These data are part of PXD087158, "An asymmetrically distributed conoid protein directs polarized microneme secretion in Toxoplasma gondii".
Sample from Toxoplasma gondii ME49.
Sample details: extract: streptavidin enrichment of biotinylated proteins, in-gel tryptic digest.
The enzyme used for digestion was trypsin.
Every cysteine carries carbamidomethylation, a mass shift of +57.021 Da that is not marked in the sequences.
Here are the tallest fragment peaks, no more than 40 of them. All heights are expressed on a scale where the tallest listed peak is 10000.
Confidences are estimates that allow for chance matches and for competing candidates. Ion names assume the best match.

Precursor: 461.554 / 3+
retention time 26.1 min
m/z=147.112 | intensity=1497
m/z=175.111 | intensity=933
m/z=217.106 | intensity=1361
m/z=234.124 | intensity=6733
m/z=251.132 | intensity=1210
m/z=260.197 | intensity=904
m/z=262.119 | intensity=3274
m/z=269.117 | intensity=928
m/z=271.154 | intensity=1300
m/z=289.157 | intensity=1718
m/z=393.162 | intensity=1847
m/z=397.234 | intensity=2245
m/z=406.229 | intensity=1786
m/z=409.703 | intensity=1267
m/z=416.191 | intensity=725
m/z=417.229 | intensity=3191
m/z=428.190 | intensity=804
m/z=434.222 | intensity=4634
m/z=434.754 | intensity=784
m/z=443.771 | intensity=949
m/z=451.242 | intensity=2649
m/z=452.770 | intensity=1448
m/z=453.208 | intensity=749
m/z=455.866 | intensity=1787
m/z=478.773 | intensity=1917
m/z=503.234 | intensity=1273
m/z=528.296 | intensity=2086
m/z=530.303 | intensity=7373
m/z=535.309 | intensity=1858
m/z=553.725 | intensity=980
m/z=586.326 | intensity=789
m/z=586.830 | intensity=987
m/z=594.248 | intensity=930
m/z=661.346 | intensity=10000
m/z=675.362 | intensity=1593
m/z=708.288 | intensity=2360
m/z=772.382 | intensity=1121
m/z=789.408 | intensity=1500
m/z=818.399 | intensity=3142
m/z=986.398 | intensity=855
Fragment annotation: y1 +K = 147.112, y2 +L = 260.197, y4 +MH = 528.296, y5 +F = 675.362, y6 +N = 789.408, b3 +RGG = 271.154, b4 +Y = 434.222, b5 +C = 594.248, b6 +N = 708.288, b7++ +F = 428.190, b8 +M = 986.398, y6-NH3 = 772.382, b9-NH3++ = 553.725, int NFM = 393.162
Top hit: RGGYCNFMHLK
Probability correct: 0.99
Mods: only the fixed ones
Share of listed intensity explained: 27%
Bond coverage: 8 of 10
Protein match: U2 snRNP auxiliary factor, putative (TGME49_236910, A0A125YHP5)
Protein's organism: Toxoplasma gondii
Order not fixed by the main ion series: R1-G3